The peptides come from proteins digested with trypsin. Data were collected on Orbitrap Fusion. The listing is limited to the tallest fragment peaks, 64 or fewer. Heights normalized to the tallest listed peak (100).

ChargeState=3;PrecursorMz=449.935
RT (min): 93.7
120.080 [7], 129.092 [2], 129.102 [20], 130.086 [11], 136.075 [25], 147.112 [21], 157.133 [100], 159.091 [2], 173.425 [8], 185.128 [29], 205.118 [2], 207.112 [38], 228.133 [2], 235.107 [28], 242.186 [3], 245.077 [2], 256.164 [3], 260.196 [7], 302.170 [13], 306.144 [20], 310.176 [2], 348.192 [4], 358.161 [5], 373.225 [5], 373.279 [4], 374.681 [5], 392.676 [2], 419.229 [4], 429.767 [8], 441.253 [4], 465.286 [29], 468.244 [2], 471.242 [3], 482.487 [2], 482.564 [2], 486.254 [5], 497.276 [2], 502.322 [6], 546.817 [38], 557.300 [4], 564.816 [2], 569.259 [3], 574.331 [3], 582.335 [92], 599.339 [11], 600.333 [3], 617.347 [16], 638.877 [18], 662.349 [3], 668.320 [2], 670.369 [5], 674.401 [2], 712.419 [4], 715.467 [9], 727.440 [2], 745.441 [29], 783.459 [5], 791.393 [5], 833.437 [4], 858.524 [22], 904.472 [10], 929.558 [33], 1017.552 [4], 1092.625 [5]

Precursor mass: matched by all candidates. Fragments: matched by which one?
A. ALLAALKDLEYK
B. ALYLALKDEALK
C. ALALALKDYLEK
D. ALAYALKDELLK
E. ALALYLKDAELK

The answer is D, ALAYALKDELLK. For the b and y ions, the match counts are 5 for A, 7 for B, 7 for C, 18 for D and 8 for E.

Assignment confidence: 0.99
Peaks accounted for:
| m/z | ion |
|---|---|
| 129.102 | y1-H2O |
| 130.086 | y1-NH3 |
| 136.075 | immonium Y |
| 147.112 | y1 |
| 157.133 | a2 |
| 185.128 | b2 |
| 207.112 | internal AY-CO |
| 235.107 | internal AY |
| 242.186 | y2-H2O |
| 245.077 | internal DE |
| 256.164 | b3 |
| 260.196 | y2 |
| 306.144 | internal AYA |
| 348.192 | internal LAY |
| 358.161 | internal DEL |
| 373.225 | y6++ |
| 373.279 | y3 |
| 419.229 | b4 |
| 429.767 | y7++ |
| 465.286 | y8++ |
| 471.242 | internal DELL |
| 486.254 | internal LKDE |
| 502.322 | y4 |
| 546.817 | y9++ |
| 582.335 | y10++ |
| 599.339 | y5-H2O |
| 617.347 | y5 |
| 638.877 | y11++ |
| 745.441 | y6 |
| 858.524 | y7 |
| 929.558 | y8 |
| 1092.625 | y9 |